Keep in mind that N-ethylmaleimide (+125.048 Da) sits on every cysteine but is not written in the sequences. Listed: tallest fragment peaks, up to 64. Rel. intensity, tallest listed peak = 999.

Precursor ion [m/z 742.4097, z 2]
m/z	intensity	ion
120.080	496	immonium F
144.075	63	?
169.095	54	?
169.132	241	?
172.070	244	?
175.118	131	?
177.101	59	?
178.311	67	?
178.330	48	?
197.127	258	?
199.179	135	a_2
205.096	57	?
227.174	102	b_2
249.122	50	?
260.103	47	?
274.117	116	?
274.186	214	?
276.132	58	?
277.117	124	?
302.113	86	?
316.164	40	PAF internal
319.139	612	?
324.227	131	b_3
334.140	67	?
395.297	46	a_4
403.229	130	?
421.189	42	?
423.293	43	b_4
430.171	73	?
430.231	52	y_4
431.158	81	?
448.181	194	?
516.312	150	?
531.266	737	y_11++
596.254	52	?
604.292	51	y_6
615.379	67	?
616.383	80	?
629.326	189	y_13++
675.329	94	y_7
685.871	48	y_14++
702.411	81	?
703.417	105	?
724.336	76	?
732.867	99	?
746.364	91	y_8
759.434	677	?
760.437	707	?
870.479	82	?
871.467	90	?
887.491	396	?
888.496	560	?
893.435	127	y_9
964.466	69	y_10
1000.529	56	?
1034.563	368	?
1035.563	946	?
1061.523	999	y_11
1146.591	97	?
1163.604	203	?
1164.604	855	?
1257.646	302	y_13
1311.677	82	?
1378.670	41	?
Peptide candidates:
1. LLPVPAFAASSPGEK (99%)
Modified residues: none | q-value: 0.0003 | Protein match: Phospho-2-dehydro-3-deoxyheptonate aldolase (FGENESH: predicted gene_7.397, A0A0K3CLR7) | Position in protein: 282-296 | Taxon: Rhodotorula toruloides | Measured neutral mass: 1482.805 Da | Order not shown by the fragments: P12-K15

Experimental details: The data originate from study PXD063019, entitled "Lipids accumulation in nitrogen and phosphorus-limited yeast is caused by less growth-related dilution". Organisms in this study: Yarrowia lipolytica and Rhodotorula toruloides. Sample details: strain: IFO0880; material: cells; method: label-free data-dependent acquisition, Orbitrap Fusion Lumos. Proteolysis: trypsin. Ions fragmented via HCD.